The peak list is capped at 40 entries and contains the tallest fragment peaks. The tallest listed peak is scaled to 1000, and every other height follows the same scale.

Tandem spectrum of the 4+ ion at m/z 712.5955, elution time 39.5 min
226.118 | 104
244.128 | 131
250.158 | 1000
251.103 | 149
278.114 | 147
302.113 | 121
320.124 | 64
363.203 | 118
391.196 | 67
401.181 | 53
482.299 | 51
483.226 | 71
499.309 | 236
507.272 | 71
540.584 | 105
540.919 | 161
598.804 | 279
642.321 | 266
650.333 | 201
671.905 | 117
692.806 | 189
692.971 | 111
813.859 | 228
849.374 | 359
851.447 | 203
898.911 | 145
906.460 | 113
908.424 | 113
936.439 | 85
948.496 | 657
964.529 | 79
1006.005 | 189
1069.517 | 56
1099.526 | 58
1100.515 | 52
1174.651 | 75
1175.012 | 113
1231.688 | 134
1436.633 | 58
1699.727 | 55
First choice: YGGLKMPTQSDEEKSPSPTAEDPRAR
Probability: 0.90
Bond coverage: 8 of 25; Taxon: Mus musculus; Observed mass: 2846.353 Da; Order taken from the database: Y1-G3, K5-M6, P7-Q9, S10-E13, P16-D22, P23-R26
Peak assignments: y4+ = 499.309 | y4++ = 250.158 | y11++ = 598.804 | y12++ +S = 642.321 | y17++ = 936.439 | y20++ +PTQ = 1099.526 | b3+ +YGG = 278.114 | b4+ +L = 391.196 | b6+ +KM = 650.333 | b13+ = 1436.633 | a4+ = 363.203

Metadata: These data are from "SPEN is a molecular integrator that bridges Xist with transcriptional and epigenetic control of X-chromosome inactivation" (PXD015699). organism=Mus musculus. The sample: material: nuclear extract; extract: GFP-trap immunoprecipitate. The peptides come from proteins digested with trypsin. MS2 spectra: HCD, acquired on Q Exactive HF-X.